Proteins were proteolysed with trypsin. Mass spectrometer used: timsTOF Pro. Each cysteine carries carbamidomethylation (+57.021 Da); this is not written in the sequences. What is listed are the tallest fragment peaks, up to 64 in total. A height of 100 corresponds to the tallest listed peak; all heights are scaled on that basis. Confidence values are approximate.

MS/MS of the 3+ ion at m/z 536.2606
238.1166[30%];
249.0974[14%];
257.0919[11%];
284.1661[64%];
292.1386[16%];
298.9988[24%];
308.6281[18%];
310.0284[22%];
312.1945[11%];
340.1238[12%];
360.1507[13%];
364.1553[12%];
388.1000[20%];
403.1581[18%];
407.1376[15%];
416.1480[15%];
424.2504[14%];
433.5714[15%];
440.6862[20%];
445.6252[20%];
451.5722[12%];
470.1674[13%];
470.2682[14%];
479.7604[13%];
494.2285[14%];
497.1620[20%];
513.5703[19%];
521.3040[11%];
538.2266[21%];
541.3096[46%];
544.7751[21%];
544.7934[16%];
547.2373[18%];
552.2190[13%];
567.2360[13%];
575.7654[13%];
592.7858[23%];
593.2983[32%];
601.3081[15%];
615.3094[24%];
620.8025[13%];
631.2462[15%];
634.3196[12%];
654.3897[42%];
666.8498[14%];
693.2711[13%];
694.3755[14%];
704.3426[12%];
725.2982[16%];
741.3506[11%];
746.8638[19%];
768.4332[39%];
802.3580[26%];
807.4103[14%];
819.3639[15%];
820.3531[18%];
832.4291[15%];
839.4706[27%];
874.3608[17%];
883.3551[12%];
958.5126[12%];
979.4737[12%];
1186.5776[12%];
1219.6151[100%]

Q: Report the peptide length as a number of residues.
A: The peptide is 14 residues long.

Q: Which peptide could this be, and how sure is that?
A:
1. NCIDQHANLASVHK [secure, 99%]

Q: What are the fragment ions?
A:
- 1219.6151: y11
- 284.1661: y2
- 541.3096: y5
- 654.3897: y6
- 768.4332: y7
- 839.4706: y8
- 746.8638: y13^2
- 631.2462: b5
- 601.3081: y11-H2O^2
- 666.8498: y12^2
- 470.2682: y4
- 479.7604: y9-H2O^2
- 958.5126: y9-H2O

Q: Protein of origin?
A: Galactose-specific lectin nattectin-like (LOC113089128, A0A6P6NTE5, Carassius auratus), residues 71 to 84; the same sequence is also encoded elsewhere (other genes: 1).

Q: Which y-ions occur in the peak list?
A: y2, y4, y5, y6, y7, y8, y11, y12 and y13.

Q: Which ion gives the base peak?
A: The peak at m/z 1219.6151 is assigned to y11, which represents the last 11 residues (DQHANLASVHK), charge 1+.

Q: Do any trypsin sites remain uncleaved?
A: No missed sites.